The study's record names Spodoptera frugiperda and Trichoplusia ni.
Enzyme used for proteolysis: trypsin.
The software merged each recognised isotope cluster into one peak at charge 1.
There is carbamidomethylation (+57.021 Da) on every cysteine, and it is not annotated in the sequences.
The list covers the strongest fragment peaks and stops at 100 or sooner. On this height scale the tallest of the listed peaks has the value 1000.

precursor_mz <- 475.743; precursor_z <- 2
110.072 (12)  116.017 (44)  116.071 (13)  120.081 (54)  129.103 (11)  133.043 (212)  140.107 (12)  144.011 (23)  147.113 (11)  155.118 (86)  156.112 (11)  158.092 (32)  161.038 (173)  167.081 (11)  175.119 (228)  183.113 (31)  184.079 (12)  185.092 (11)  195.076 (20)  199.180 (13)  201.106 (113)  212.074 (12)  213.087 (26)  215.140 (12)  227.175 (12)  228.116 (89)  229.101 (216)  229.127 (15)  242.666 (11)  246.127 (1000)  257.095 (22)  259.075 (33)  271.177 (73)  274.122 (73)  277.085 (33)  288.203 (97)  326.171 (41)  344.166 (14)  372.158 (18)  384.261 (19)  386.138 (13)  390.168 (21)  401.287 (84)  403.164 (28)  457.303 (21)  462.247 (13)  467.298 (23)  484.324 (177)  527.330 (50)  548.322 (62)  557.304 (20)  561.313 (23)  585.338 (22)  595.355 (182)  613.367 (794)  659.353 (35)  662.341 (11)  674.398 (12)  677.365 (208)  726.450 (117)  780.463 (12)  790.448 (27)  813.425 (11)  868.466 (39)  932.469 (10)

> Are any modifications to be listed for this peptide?
Yes, the peptide bears oxidation on M4.

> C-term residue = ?
The residue is arginine (R).

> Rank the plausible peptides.
CIEM[Oxidation]ILR [99%]

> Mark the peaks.
m/z 175.119: y1
m/z 288.203: y2
m/z 401.287: y3
m/z 548.322: y4
m/z 677.365: y5
m/z 790.448: y6
m/z 274.122: b2
m/z 403.164: b3
m/z 158.092: y1-NH3
m/z 271.177: y2-NH3
m/z 384.261: y3-NH3
m/z 484.324: y4-CH4SO
m/z 613.367: y5-CH4SO
m/z 659.353: y5-H2O
m/z 726.450: y6-CH4SO
m/z 133.043: a1
m/z 246.127: a2
m/z 199.180: internal IL-CO
m/z 227.175: internal IL
m/z 259.075: internal EM[Oxidation]-H2O
m/z 277.085: internal EM[Oxidation]
m/z 372.158: internal IEM[Oxidation]-H2O
m/z 390.168: internal IEM[Oxidation]

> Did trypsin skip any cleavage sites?
None.